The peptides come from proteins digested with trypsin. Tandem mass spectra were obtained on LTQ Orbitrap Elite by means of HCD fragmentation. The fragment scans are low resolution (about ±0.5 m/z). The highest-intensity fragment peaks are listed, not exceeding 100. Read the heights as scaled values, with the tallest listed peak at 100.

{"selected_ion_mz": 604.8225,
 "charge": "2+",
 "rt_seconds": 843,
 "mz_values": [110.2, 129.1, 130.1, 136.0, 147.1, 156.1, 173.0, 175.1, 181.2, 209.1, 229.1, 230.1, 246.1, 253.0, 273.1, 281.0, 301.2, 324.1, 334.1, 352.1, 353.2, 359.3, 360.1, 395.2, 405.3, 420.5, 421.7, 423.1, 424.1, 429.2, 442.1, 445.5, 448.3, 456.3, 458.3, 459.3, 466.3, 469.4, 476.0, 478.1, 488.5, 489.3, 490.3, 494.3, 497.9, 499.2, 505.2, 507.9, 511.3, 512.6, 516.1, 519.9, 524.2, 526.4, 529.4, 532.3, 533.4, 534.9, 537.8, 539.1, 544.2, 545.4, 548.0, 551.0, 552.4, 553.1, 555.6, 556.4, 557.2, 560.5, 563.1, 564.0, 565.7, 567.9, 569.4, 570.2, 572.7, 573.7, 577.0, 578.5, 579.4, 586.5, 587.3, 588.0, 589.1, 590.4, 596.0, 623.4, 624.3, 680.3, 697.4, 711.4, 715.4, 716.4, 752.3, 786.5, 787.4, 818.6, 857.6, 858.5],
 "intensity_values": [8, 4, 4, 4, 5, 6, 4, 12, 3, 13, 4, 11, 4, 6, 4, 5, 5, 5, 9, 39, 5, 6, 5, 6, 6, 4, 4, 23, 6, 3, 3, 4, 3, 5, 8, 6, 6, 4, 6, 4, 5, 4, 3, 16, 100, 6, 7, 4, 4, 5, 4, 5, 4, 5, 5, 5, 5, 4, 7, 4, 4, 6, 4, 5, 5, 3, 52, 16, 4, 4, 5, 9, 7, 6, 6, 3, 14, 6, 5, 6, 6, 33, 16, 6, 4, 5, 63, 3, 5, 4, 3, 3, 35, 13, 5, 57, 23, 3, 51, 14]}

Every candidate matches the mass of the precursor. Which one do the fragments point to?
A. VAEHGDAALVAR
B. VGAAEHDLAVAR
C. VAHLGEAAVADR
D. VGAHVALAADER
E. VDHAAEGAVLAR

Selected: E, VDHAAEGAVLAR. Matching b and y ions: 10 for A, 7 for B, 6 for C, 7 for D and 17 for E.

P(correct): 99%
Explained peaks: 175.1 is y1, 246.1 is y2, 359.3 is y3, 458.3 is y4, 529.4 is y5, 586.5 is y6, 715.4 is y7, 786.5 is y8, 857.6 is y9, 497.9 is y10 2+, 555.6 is y11 2+, 352.1 is b3, 423.1 is b4, 494.3 is b5, 623.4 is b6, 680.3 is b7, 697.4 is y7-H2O, 334.1 is b3-H2O, 405.3 is b4-H2O, 324.1 is a3, 395.2 is a4, 466.3 is a5, 596.0 is p-H2O 2+, 110.2 is imm. H, 353.2 is b3 iso1, 424.1 is b4 iso1, 716.4 is y7 iso1, 787.4 is y8 iso1, 858.5 is y9 iso1